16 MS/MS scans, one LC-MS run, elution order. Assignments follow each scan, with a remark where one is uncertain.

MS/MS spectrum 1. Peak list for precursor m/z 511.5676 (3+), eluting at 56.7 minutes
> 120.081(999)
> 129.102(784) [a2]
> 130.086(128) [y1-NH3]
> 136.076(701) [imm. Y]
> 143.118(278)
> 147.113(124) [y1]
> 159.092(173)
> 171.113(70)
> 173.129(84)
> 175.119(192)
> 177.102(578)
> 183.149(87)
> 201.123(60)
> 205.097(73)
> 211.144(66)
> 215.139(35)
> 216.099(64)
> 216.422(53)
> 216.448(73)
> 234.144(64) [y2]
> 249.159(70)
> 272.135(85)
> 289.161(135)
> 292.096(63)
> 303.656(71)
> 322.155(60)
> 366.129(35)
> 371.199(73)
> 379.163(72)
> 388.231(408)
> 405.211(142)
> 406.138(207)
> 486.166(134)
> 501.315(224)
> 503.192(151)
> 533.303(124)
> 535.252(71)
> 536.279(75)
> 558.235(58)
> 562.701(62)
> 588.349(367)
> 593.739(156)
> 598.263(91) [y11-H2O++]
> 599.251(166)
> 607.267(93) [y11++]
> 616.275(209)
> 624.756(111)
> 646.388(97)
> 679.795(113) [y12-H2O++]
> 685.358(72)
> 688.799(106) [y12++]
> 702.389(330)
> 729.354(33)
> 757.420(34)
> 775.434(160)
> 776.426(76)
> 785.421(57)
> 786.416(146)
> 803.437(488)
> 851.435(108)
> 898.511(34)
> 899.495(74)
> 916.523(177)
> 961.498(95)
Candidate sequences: {"GVYLNEDGSVNLSK plus a calcium ion in place of two protons (+37.947 Da), site not determined": "speculative, 35%", "other": "fair, 65%"}

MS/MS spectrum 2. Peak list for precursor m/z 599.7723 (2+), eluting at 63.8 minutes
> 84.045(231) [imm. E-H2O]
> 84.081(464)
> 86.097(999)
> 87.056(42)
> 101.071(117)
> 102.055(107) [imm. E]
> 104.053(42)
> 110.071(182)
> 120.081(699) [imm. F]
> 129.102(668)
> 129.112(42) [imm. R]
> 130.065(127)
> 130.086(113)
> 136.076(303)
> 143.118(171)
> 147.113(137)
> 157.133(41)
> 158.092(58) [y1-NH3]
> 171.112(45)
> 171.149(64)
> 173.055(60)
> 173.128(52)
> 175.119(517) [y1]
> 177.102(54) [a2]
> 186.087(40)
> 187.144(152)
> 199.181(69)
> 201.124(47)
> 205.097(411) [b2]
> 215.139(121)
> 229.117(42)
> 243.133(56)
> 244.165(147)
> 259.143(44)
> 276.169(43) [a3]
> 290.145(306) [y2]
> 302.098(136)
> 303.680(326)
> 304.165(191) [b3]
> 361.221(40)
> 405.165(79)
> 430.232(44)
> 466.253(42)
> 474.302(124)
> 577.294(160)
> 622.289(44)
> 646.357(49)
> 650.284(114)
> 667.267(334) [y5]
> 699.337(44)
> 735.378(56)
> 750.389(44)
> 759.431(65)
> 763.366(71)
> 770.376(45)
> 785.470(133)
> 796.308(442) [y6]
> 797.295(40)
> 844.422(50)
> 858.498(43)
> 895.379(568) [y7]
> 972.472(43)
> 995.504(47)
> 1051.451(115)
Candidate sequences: {"FGVVEFDN[+0.9840]DR": "firm, 99%"}

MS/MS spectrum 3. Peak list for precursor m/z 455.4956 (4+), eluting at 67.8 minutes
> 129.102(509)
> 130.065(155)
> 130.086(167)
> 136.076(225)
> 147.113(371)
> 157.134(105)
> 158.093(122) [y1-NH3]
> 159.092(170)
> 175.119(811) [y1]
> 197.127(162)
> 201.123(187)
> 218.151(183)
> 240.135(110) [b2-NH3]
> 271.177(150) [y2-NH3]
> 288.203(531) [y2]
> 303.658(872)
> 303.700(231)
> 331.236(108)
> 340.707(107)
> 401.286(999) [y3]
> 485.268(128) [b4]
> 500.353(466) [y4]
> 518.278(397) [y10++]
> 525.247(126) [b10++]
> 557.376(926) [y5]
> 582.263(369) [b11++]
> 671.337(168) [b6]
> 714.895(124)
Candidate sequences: {"KQLDEGIAGDNVGVLLR plus a sodium ion in place of a proton (+21.982 Da), site not determined": "good, 90%"}

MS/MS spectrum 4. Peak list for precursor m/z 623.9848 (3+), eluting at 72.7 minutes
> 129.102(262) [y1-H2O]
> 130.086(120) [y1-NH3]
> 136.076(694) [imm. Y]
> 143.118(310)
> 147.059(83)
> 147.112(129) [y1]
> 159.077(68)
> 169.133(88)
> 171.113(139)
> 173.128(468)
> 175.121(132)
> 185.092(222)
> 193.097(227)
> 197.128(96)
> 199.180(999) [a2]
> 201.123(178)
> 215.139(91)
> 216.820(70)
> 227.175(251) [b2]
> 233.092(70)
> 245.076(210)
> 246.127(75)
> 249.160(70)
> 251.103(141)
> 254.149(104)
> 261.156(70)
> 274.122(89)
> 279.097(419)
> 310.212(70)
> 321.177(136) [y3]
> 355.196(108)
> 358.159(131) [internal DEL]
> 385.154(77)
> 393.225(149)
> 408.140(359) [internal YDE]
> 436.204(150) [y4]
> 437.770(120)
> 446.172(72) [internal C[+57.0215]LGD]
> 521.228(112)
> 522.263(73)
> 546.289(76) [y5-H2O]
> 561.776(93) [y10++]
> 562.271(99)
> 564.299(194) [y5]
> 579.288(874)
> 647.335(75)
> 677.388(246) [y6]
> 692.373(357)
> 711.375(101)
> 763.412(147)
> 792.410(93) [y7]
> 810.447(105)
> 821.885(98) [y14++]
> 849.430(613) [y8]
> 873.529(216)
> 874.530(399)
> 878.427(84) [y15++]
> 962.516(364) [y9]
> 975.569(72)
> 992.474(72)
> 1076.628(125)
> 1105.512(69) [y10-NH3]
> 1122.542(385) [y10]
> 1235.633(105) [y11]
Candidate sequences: {"IIYDELC[+57.0215]LGDIKDSSK selected as M+1": "firm, 99%"}

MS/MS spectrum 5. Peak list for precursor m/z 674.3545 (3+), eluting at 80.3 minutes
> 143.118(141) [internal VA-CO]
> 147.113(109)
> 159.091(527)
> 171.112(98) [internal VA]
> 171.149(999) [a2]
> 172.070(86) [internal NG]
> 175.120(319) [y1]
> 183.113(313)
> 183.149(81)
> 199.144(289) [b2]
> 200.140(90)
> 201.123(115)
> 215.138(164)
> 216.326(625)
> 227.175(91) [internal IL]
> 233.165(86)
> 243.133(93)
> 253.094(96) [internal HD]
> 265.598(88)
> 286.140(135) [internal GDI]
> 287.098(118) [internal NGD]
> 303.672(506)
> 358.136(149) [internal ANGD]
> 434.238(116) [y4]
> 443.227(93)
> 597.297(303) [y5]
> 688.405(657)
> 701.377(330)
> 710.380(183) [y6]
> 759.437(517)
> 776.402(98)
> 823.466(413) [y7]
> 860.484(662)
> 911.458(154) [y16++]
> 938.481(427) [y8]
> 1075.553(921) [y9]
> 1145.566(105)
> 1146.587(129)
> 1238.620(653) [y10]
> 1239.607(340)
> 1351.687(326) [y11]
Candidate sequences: {"VVANGDILYHDILYTSAR selected as M+1": "firm, 98%"}

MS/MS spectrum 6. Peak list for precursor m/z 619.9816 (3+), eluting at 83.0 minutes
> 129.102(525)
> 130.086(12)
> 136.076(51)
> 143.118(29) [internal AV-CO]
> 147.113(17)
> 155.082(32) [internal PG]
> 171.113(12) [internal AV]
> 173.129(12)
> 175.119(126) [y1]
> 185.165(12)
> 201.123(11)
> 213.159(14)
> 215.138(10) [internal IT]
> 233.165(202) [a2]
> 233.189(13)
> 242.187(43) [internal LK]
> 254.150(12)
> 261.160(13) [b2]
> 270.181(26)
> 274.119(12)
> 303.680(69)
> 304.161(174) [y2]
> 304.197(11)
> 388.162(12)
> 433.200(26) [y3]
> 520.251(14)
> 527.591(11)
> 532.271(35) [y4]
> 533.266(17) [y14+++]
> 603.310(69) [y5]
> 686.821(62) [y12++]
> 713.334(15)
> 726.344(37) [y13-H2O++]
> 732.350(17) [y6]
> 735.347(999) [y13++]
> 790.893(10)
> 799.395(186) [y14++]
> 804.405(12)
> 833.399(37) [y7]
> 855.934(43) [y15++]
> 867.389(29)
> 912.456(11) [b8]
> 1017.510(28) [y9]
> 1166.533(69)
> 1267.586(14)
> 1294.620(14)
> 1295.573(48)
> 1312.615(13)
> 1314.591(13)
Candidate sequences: {"FLKPGFEAITEAVEER with a sodium ion in place of a proton (+21.982 Da) (unlocalised)": "good, 90%"}

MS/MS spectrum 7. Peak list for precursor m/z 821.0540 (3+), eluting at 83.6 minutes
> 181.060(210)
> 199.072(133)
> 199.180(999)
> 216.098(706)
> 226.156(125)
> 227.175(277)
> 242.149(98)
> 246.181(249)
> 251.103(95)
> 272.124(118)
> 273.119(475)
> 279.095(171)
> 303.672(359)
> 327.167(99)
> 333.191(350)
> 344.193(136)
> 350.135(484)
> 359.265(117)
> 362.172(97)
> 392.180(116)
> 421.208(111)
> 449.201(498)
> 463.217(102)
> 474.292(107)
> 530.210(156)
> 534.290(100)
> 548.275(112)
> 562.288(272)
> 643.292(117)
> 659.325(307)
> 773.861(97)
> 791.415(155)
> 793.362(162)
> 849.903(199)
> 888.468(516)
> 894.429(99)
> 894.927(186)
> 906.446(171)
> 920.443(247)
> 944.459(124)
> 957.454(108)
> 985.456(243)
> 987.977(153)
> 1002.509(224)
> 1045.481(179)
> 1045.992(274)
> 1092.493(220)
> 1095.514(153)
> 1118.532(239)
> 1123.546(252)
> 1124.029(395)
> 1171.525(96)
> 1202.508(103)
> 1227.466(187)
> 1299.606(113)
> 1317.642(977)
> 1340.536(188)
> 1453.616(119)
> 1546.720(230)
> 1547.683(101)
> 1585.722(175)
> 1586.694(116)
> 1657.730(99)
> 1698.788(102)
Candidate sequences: none found

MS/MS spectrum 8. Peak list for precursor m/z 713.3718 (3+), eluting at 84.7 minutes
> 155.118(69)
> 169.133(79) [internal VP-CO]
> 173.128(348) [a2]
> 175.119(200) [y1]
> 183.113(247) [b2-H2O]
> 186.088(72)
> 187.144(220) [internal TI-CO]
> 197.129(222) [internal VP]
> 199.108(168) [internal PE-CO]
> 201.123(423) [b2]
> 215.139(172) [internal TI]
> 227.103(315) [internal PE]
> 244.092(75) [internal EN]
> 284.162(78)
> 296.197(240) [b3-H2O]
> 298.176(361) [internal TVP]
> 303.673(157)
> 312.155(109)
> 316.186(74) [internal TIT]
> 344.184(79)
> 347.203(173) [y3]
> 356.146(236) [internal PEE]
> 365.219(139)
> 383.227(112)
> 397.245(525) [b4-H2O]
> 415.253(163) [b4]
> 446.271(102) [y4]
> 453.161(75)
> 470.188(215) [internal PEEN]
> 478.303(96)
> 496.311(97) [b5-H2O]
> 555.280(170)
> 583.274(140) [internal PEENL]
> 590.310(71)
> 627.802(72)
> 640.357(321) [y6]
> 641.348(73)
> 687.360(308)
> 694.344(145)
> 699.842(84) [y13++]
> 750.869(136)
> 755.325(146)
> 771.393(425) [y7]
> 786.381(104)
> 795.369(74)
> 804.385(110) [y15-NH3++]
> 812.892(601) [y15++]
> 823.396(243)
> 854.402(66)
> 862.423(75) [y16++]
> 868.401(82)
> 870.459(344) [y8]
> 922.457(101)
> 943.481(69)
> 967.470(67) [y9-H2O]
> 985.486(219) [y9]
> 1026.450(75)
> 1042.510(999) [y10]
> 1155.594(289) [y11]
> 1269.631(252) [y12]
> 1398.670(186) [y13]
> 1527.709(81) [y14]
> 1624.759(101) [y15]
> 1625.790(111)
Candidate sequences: {"VTITVPEENLGDVMGHVTAR": "firm, 99%"}

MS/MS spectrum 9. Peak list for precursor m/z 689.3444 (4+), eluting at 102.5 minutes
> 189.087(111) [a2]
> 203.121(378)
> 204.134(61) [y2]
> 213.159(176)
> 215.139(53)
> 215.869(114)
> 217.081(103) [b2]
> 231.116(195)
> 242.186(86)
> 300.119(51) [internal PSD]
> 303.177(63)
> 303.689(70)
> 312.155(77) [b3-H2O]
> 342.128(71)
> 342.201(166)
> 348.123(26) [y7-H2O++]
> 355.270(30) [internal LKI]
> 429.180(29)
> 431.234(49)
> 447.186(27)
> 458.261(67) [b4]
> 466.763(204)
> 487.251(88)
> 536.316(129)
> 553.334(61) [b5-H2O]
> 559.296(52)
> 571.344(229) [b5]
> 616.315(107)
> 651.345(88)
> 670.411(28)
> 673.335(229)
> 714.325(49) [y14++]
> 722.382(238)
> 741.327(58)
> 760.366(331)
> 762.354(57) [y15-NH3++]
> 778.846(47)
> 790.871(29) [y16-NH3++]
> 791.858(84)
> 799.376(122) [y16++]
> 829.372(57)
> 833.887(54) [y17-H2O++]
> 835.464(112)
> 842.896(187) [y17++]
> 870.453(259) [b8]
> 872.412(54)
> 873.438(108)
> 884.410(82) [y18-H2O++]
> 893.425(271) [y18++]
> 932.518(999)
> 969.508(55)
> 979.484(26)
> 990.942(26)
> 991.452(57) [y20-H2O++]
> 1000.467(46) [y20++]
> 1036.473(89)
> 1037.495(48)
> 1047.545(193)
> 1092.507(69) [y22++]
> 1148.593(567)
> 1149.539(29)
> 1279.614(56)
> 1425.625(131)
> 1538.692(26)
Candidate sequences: {"DTLKIPSDVTSGIVVLSTQSGMPADGK + a calcium ion in place of two protons (+37.947 Da) (site open)": "tentative, 40%", "other": "tentative, 60%"}

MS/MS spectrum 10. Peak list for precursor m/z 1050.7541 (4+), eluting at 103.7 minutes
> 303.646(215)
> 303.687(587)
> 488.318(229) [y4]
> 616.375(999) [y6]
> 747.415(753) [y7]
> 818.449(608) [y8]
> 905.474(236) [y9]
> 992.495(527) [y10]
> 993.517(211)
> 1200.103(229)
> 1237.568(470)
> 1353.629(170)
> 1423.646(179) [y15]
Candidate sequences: {"GQAVTEPNLHSDITTDNIHQIIFAC[+57.0215]DAGMGSSAMGASILR selected as M+1": "tentative, 40%", "GQAVTEPNLHSDITTDN[+0.9840]IHQIIFAC[+57.0215]DAGMGSSAMGASILR": "speculative, 5%", "GQAVTEPN[+0.9840]LHSDITTDNIHQIIFAC[+57.0215]DAGMGSSAMGASILR": "speculative, 5%", "other": "tentative, 50%"}
The 1 Da shift has two readings: isotope or deamidation.

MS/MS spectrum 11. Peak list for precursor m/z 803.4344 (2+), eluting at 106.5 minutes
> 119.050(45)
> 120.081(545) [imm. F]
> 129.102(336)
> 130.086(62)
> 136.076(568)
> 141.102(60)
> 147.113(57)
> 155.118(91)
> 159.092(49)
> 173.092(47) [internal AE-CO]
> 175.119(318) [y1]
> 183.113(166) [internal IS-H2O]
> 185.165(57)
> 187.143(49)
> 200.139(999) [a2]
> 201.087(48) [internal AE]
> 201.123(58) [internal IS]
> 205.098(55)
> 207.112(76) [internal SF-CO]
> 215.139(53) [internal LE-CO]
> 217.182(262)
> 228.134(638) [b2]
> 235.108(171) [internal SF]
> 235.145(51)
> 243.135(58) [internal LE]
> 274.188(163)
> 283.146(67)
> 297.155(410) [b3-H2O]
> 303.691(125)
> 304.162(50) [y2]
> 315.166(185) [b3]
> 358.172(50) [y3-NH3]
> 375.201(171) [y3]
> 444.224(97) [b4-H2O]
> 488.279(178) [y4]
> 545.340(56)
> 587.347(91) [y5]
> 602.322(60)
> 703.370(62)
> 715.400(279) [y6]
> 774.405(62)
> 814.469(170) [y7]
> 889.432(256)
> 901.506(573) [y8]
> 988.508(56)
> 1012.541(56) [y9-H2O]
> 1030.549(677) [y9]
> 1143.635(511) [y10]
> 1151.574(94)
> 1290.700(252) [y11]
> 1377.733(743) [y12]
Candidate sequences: {"NISFLESVQVLAER selected as M+1": "firm, 99%"}

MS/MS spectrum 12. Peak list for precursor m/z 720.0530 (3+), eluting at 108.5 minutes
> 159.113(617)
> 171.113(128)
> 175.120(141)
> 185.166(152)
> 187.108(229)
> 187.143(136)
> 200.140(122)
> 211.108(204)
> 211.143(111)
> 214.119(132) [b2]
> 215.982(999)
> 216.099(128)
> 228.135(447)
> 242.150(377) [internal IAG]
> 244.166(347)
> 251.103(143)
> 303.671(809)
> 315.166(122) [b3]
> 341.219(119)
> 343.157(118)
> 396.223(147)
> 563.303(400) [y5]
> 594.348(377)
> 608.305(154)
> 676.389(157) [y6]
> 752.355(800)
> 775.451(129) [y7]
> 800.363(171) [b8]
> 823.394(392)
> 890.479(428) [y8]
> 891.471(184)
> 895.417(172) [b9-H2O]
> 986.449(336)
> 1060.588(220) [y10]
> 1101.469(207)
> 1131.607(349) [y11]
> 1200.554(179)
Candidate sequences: {"VNTQN[+0.9840]GQGIIAGIDVISETVK selected as M+1": "fair, 80%", "other": "speculative, 20%"}

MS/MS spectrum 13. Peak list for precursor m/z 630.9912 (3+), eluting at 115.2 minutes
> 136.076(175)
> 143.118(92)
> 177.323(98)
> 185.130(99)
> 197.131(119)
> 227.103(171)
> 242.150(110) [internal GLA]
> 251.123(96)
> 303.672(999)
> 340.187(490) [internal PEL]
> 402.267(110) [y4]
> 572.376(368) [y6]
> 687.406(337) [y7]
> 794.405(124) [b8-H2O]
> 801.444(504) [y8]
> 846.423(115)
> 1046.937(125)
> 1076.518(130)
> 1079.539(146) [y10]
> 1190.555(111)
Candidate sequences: {"GSSPELIQMFNN[+0.9840]GLAALK": "good, 90%"}

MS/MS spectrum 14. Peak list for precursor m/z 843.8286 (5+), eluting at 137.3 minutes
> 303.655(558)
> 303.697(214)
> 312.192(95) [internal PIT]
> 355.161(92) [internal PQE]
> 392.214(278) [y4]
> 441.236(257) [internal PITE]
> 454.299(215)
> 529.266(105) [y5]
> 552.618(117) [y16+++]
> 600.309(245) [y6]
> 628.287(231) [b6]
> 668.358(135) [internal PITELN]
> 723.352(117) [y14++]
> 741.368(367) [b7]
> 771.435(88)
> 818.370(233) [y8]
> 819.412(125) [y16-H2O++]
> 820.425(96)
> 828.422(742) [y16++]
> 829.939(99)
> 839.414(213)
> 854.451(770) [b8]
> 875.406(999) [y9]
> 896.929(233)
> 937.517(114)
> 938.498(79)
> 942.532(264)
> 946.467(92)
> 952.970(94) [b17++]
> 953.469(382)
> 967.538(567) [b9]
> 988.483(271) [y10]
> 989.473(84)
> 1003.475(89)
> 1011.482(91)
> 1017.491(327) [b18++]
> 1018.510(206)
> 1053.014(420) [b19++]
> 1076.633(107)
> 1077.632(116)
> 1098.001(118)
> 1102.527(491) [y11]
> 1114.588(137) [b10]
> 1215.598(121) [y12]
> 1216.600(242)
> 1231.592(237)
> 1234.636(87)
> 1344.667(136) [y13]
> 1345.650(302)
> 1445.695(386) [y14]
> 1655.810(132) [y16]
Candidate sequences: {"FGNTHALILFETPQEALEAIEGGVPITELNIGSMAHSTGK with a sodium ion in place of a proton (+21.982 Da) (unlocalised)": "tentative, 40%", "other": "tentative, 60%"}

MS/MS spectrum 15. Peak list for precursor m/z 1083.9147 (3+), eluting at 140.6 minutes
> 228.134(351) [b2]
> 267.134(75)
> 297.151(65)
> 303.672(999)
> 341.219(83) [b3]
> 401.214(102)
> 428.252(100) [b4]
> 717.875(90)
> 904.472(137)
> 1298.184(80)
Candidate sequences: {"NILSNLAIFDFDLTEDDILKLDKIENVK selected as M+1": "tentative, 50%", "NILSNLAIFDFDLTEDDILKLDKIEN[+0.9840]VK": "speculative, 5%", "other": "tentative, 45%"}
The 1 Da shift has two readings: isotope or deamidation.

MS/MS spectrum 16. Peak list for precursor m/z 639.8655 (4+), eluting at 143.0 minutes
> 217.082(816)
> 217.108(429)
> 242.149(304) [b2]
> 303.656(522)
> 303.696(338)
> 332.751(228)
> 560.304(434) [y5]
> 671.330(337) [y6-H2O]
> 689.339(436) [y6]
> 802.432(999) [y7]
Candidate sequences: {"QIAIPILHIAQATAEALLEN[+0.9840]GIQK": "speculative, 30%", "QIAIPILHIAQATAEAILEN[+0.9840]GIQK": "speculative, 30%", "other": "tentative, 40%"}
Leucine and isoleucine cannot be told apart here.

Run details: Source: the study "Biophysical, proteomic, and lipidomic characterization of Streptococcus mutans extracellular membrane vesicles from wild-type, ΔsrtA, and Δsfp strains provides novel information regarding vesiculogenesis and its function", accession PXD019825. Taxonomy: Streptococcus mutans serotype C. Recorded for this sample: material: cytoplasmic membrane; medium: Terleckyj defined medium; genotype: wild type. enzyme=trypsin. Note that the instrument was Q Exactive HF.